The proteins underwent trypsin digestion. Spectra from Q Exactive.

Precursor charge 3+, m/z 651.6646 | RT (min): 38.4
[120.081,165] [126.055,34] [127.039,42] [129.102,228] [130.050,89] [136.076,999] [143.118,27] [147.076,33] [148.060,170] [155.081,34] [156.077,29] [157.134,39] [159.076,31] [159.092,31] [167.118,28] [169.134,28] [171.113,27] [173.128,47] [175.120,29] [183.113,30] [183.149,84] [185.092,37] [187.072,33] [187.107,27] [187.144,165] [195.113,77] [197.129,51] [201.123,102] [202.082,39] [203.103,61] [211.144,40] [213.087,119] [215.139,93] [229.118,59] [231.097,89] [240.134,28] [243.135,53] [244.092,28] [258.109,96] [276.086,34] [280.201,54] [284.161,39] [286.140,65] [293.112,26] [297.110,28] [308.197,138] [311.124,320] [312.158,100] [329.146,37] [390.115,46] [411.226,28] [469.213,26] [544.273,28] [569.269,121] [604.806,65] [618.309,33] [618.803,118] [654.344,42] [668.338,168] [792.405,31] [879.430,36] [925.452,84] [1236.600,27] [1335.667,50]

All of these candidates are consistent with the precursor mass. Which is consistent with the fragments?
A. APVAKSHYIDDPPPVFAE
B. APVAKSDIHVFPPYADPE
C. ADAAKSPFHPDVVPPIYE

C: ADAAKSPFHPDVVPPIYE.

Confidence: near certain
Assigned peaks:
  148.06 y1
  311.12 y2
  618.31 y5
  187.07 b2
  258.11 b3
  329.15 b4
  544.27 b6
  925.45 b9
  569.27 b11^2
  1236.60 b12
  618.80 b12^2
  1335.67 b13
  668.34 b13^2
  130.05 y1-H2O
  293.11 y2-H2O
  312.16 b7-H2O^2
  159.08 a2
  167.12 int PP-CO
  169.13 int VP-CO
  183.15 int PI-CO
  185.09 int SP
  195.11 int PP
  197.13 int VP
  211.14 int PI
  213.09 int PD
  308.20 int PPI
  411.23 int PDVV
  120.08 F immonium
  136.08 Y immonium